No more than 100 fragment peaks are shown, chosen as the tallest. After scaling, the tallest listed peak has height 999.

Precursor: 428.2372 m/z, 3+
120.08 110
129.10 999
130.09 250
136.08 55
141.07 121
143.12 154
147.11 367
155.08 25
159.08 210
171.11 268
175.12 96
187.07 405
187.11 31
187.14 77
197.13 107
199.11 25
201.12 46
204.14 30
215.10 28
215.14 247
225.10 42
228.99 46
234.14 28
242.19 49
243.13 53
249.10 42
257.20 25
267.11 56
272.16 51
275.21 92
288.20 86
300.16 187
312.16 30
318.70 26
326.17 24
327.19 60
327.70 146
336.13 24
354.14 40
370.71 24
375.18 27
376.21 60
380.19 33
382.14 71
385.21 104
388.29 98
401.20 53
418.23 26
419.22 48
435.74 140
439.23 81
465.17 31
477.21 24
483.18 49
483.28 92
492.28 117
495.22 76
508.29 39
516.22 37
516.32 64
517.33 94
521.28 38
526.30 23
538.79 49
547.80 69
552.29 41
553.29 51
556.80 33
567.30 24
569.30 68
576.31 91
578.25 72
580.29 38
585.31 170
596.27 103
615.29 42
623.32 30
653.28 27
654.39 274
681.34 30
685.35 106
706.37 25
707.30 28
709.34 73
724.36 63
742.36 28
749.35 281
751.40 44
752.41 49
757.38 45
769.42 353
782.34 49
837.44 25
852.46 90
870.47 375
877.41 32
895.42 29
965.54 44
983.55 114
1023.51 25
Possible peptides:
1. LGELTDHELKK (0.99)
Calculated mass: 1281.6929 Da
Matched intensity: 71%
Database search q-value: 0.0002
Neutral mass: 1281.690 Da
Residues the ladder does not order: none
Identified fragments: 129.10 -> y1-H2O, 187.07 -> int GE, 870.47 -> y7, 147.11 -> y1, 769.42 -> y6, 654.39 -> y5, 171.11 -> b2, 130.09 -> y1-NH3, 215.14 -> int LT, 159.08 -> int GE-CO, 300.16 -> b3, 585.31 -> y10++, 143.12 -> a2, 327.70 -> y5++, 435.74 -> y7++, 492.28 -> y8++, 983.55 -> y8, 197.13 -> int LT-H2O, 385.21 -> y6++, 388.29 -> y3, 517.33 -> y4, 483.28 -> y8-H2O++, 275.21 -> y2, 576.31 -> y10-H2O++, 852.46 -> y7-H2O, 187.14 -> int LT-CO, 495.22 -> int DHEL, 382.14 -> int DHE, 547.80 -> y9-H2O++, 376.21 -> y6-H2O++, 267.11 -> int HE, 243.13 -> int EL, 401.20 -> int GELT, 272.16 -> a3, 242.19 -> int LK, 483.18 -> int TDHE, 965.54 -> y8-H2O, 249.10 -> int HE-H2O, 354.14 -> int TDH, 508.29 -> int HELK, 556.80 -> y9++, 380.19 -> int HEL, 877.41 -> b8-H2O, 895.42 -> b8, 318.70 -> y5-H2O++, 257.20 -> y2-H2O, 336.13 -> int TDH-H2O

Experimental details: Sample conditions: organism: Metallosphaera javensis; material: whole cells; treatment: none (host monoculture). Digestion of the proteins employed trypsin. Peptides were fragmented with HCD and the spectra were recorded on Orbitrap Exploris 480.